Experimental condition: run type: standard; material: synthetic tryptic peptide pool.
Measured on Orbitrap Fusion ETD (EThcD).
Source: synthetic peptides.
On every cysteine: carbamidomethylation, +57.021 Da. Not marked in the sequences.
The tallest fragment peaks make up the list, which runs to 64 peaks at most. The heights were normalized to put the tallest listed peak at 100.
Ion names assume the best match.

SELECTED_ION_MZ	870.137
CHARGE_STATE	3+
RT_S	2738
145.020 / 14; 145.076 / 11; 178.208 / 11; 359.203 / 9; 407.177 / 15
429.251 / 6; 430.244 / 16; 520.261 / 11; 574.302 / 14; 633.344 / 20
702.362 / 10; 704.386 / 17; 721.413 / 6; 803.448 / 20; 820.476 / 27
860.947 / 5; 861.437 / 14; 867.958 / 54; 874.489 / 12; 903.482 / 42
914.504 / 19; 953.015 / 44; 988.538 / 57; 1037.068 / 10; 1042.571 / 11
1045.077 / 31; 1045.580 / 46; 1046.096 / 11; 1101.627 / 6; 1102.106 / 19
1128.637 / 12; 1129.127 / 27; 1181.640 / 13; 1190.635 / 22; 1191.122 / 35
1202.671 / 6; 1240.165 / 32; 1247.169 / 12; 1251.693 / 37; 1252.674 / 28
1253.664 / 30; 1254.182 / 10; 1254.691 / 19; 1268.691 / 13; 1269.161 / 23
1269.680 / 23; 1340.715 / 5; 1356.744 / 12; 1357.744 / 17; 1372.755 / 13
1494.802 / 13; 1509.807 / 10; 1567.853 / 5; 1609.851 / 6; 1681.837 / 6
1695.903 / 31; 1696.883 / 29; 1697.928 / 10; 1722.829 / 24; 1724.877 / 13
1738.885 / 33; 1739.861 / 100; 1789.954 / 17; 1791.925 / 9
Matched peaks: y13 1372.755, y14 +H 1509.807, y17(2+) +PGA 867.958, y18(2+) +A 903.482, y19(2+) +V 953.015, y20(2+) +A 988.538, y21(2+) +L 1045.077, y22(2+) +L 1101.627, y23(2+) +C 1181.640, z3 +EVK 359.203, z4 +A 430.244, z6 +SG 574.302, z7 +Q 702.362, z9 +LV 914.504, z10 +Q 1042.571, z12 +QV 1269.680, z13 +S 1356.744, z18 1789.954, z21(2+) +LAV 1037.068, z24(2+) +FCL 1247.169, b3 +VFC 407.177, b4 +L 520.261, b5 +L 633.344, b6 +A 704.386, b7 +V 803.448, b8 +A 874.489, b17 1791.925, c6 721.413, c7 +V 820.476, c10 +APG 1045.580, c12 +AH 1253.664, c13 +S 1340.715, c15 +QV 1567.853, c16 +Q 1695.903, c23(2+) 1190.635, c24(2+) +V 1240.165, y12-NH3 1268.691, z13+H 1357.744, z14+H 1494.802, c12-H 1252.674
ID: VFCLLAVAPGAHSQVQLVQSGAEVK (99%)
PTMs: only the fixed ones
Calculated monoisotopic mass: 2607.3843 Da
Matched intensity: 63%
Observed mass: 2607.389 Da
Stretches of unproven order: P9-G10, Q14-V15, S20-G21